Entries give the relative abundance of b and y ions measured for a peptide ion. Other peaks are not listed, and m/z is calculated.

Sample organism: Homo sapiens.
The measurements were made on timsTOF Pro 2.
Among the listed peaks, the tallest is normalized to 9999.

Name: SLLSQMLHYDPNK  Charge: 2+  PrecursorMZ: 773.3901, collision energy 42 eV
[314.207, 3029] = b3
[358.208, 9999] = y3
[401.239, 5014] = b4
[473.235, 1750] = y4
[529.298, 3906] = b5
[636.299, 2424] = y5
[660.339, 1886] = b6
[773.358, 4611] = y6
[773.423, 808] = b7
[886.442, 4040] = y7
[910.482, 3569] = b8
[1017.482, 2693] = y8
[1073.545, 2593] = b9
[1145.541, 2795] = y9
[1188.572, 1683] = b10
[1232.573, 1717] = y10

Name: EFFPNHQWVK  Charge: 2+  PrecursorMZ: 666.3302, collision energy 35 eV
[277.118, 2754] = b2
[424.187, 2685] = b3
[432.261, 2614] = y3
[560.319, 2130] = y4
[697.378, 3449] = y5
[772.341, 2453] = b6
[811.421, 1482] = y6
[900.400, 2778] = b7
[908.474, 9999] = y7
[1055.542, 2384] = y8
[1086.479, 949] = b8
[1185.548, 1666] = b9
[1202.611, 2824] = y9

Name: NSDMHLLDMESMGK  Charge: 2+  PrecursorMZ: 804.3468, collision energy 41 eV
[585.209, 2966] = b5
[682.290, 8344] = y6
[698.293, 6274] = b6
[797.317, 3242] = y7
[811.377, 9999] = b7
[910.401, 4138] = y8
[926.404, 3862] = b8
[1023.485, 3862] = y9
[1160.544, 4274] = y10
[1404.559, 6069] = b12
[1406.611, 759] = y12
[1461.581, 2413] = b13

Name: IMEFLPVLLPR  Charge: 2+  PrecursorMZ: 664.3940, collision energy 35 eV
[498.340, 8759] = y4
[521.243, 8583] = b4
[634.327, 6723] = b5
[694.461, 9999] = y6
[807.545, 7167] = y7
[954.614, 6284] = y8
[1083.656, 4336] = y9
[1214.697, 4069] = y10